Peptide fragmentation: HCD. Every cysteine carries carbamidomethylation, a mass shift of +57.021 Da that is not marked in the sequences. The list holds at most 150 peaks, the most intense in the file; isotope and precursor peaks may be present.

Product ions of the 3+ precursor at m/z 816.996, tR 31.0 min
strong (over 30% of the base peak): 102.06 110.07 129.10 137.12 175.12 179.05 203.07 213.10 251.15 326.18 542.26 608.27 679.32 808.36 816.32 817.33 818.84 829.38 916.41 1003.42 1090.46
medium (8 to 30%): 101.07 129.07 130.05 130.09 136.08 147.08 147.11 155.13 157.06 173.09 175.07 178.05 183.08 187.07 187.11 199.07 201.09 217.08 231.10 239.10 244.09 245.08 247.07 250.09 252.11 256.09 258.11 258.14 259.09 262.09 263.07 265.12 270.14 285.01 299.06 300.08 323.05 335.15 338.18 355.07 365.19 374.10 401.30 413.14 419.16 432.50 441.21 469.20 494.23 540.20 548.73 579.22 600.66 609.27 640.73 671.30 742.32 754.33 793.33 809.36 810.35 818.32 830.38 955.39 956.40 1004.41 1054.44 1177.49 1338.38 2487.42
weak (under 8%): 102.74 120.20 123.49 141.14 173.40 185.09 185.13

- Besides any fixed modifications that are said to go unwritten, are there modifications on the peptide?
  Yes, as follows: oxidation on M8.

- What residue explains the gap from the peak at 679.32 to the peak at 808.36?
  Gap: 129.04 | Match: glutamate (E) | Residue mass: 129.04

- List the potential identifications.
  LHNENAEM[Oxidation]DSDSSSSGTETDLHG (prob. 99%)

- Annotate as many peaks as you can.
  102.06 imm. E
110.07 imm. H
147.08 internal-SS-CO
157.06 internal-SS-H2O
173.09 internal-AE-CO
175.07 internal-SS
183.08 internal-AE-H2O
199.07 internal-TD-H2O
201.09 internal-AE
203.07 internal-DS
213.10 y2
217.08 internal-TD
231.10 internal-TE
244.09 internal-NE
251.15 b2
252.11 internal-HN
263.07 internal-M[Oxidation]D
326.18 y3
365.19 b3
441.21 y4
469.20 b8-H2O 2+
494.23 b4
542.26 y5
579.22 b10 2+
608.27 b5
671.30 y6
679.32 b6
754.33 y7-H2O
808.36 b7
809.36 b7 isotope
829.38 y8
830.38 y8 isotope
916.41 y9
955.39 b8
956.40 b8 isotope
1003.42 y10
1090.46 y11
1177.49 y12

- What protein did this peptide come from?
  Ubiquitin-conjugating enzyme E2 Z (UBE2Z, Q9H832), residues 328 to 350.

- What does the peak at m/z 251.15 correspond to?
  The ion b2 accounts for m/z 251.15: the first 2 residues (LH), charge 1+.